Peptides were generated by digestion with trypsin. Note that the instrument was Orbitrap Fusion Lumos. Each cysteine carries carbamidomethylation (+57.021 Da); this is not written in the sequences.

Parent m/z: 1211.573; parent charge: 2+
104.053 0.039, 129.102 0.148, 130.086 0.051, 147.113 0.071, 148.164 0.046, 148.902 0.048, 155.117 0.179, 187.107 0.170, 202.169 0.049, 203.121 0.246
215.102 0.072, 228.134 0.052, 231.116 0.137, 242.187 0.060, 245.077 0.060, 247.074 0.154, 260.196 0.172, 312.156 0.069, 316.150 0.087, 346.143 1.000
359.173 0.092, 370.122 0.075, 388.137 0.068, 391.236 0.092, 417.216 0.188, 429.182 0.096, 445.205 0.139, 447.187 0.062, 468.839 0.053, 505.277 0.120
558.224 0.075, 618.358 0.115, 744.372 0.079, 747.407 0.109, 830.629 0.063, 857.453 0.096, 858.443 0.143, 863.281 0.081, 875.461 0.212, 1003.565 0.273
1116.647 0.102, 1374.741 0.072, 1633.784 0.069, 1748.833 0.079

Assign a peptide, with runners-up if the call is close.
VMDVTEDEEEEIKQEINMLK
Estimated probability: 99%

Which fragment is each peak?
346.143 is b3, 1003.565 is y8, 203.121 is a2, 875.461 is y7, 417.216 is a4, 260.196 is y2, 187.107 is int. DV-CO, 247.074 is int. MD, 129.102 is y1-H2O, 858.443 is y7-NH3, 445.205 is b4, 231.116 is b2, 505.277 is y4, 618.358 is y5, 747.407 is y6, 1116.647 is y9, 857.453 is y7-H2O, 359.173 is int. INM, 391.236 is y3, 316.150 is int. DVT, 370.122 is int. EEE-H2O, 215.102 is int. DV, 1374.741 is y11, 147.113 is y1, 388.137 is int. EEE, 447.187 is int. MDVT, 242.187 is y2-H2O, 245.077 is int. ED, 228.134 is int. IN, 130.086 is y1-NH3, 104.053 is immonium M

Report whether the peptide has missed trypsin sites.
Yes, 1; the enzyme did not cut after K13.

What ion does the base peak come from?
mz=346.143; ion=b3; description=the first 3 residues (VMD), charge 1+

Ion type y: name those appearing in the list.
y1, y2, y3, y4, y5, y6, y7, y8, y9 and y11.

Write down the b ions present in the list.
b2, b3 and b4.